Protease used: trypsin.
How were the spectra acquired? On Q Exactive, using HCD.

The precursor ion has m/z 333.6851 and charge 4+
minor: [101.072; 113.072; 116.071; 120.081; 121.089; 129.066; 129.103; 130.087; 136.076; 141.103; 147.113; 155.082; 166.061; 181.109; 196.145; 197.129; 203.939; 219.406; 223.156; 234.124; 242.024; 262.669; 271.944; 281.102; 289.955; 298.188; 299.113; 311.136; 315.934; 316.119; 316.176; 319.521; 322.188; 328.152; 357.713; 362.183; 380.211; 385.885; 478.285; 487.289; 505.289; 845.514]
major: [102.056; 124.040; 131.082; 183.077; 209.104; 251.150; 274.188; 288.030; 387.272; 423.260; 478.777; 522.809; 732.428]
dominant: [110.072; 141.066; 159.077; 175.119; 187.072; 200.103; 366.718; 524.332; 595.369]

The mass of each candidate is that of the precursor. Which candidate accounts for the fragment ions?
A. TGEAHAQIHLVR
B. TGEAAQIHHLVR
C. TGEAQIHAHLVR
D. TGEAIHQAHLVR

Chosen: C (TGEAQIHAHLVR).

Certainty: very strong, 99%
Explained peaks: 101.07 Imm-Q, 102.06 Imm-E, 110.07 Imm-H, 131.08 a2, 141.07 b2-H2O, 159.08 b2, 175.12 y1, 181.11 int HA-CO, 187.07 int GE, 200.10 int AQ, 209.10 int HA, 223.16 int IH-CO, 251.15 int IH, 262.67 y4++, 274.19 y2, 298.19 y5++, 322.19 int IHA, 366.72 y6++, 387.27 y3, 423.26 y7++, 478.78 y8-NH3++, 487.29 y8++, 522.81 y9++, 524.33 y4, 595.37 y5, 732.43 y6, 845.51 y7